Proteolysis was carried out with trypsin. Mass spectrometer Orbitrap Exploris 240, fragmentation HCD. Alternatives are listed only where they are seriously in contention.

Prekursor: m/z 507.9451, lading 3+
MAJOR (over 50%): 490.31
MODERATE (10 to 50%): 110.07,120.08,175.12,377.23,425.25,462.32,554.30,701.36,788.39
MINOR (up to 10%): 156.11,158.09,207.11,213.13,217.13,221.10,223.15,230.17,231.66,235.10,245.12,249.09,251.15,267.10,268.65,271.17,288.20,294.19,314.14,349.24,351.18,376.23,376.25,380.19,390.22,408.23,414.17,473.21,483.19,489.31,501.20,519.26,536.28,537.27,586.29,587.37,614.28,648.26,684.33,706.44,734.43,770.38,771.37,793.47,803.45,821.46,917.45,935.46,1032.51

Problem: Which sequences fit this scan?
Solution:
1. (tmt)-FLPFSFEHIR: confident

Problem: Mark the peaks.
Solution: 110.07 imm H; 120.08 imm F; 158.09 y1-NH3; 175.12 y1; 207.11 internal FS-CO; 213.13 y3²⁺; 217.13 internal PF-CO; 223.15 internal HI-CO; 230.17 whole tag; 235.10 internal FS; 245.12 internal PF; 249.09 internal EH-H2O; 251.15 internal HI; 267.10 internal EH; 268.65 y4-H2O²⁺; 271.17 y2-NH3; 288.20 y2; 349.24 a1; 351.18 y5²⁺; 377.23 b1; 380.19 internal EHI; 408.23 y3-NH3; 414.17 internal FEH; 425.25 y3; 462.32 a2; 490.31 b2; 501.20 internal SFEH; 536.28 y4-H2O; 537.27 y4-NH3; 554.30 y4; 587.37 b3; 684.33 y5-NH3; 701.36 y5; 706.44 a4; 734.43 b4; 770.38 y6-H2O; 771.37 y6-NH3; 788.39 y6; 793.47 a5; 803.45 b5-H2O; 821.46 b5; 917.45 y7-H2O; 935.46 y7; 1032.51 y8